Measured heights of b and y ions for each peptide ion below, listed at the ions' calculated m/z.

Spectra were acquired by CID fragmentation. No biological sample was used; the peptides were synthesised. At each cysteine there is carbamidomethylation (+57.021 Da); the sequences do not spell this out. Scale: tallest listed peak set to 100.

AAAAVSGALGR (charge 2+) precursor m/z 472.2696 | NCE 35
[143.081,1.6] b2
[175.119,6.5] y1
[214.119,10.0] b3
[232.140,15.7] y2
[237.145,0.2] y5²⁺
[280.661,0.3] y6²⁺
[285.156,21.7] b4
[330.195,1.3] y7²⁺
[345.224,12.1] y3
[384.224,62.8] b5
[401.233,17.9] y9²⁺
[416.262,9.9] y4
[436.751,3.5] y10²⁺
[528.278,6.9] b7
[560.315,100.0] y6
[599.315,8.4] b8
[659.383,33.7] y7
[712.399,16.2] b9
[730.421,11.1] y8
[769.420,6.1] b10
[801.458,8.7] y9
[872.495,0.1] y10

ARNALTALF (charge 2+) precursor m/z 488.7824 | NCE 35
[166.086,14.1] y1
[228.146,0.4] b2
[263.658,0.5] b5²⁺
[279.170,11.4] y2
[314.182,0.2] b6²⁺
[342.188,0.8] b3
[349.701,11.5] b7²⁺
[350.207,11.5] y3
[406.243,100.0] b8²⁺
[413.226,1.4] b4
[451.255,6.0] y4
[453.264,0.5] y8²⁺
[526.310,9.0] b5
[564.339,0.6] y5
[627.357,7.9] b6
[635.376,0.2] y6
[698.394,19.0] b7
[749.419,0.3] y7
[811.478,38.4] b8

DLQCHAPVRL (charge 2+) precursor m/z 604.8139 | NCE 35
[229.118,5.0] b2
[278.184,0.8] y5²⁺
[288.203,10.0] y2
[346.714,3.2] y6²⁺
[357.177,6.4] b3
[363.155,1.0] b6²⁺
[387.271,4.7] y3
[461.216,0.8] b8²⁺
[484.324,93.6] y4
[490.758,16.2] y8²⁺
[517.208,10.9] b4
[539.267,56.4] b9²⁺
[547.300,100.0] y9²⁺
[555.361,57.6] y5
[654.266,19.6] b5
[692.420,35.1] y6
[725.304,57.9] b6
[822.356,2.3] b7
[852.451,38.7] y7
[921.425,11.0] b8
[980.509,7.3] y8
[1077.526,1.7] b9

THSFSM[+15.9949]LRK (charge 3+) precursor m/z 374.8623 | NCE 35
[120.061,3.5] b2²⁺
[147.113,3.9] y1
[152.111,0.1] y2²⁺
[163.577,0.1] b3²⁺
[237.111,0.7] b4²⁺
[239.114,37.4] b2
[280.627,1.4] b5²⁺
[282.170,2.8] y4²⁺
[303.214,5.0] y2
[325.686,9.8] y5²⁺
[326.146,9.8] b3
[399.221,11.9] y6²⁺
[410.687,33.5] b7²⁺
[416.298,9.0] y3
[442.737,100.0] y7²⁺
[473.214,4.3] b4
[488.737,11.9] b8²⁺
[511.266,16.3] y8²⁺
[560.246,1.4] b5
[563.333,2.5] y4
[650.365,4.1] y5
[707.282,0.7] b6
[797.434,0.1] y6
[820.366,0.1] b7
[884.466,0.1] y7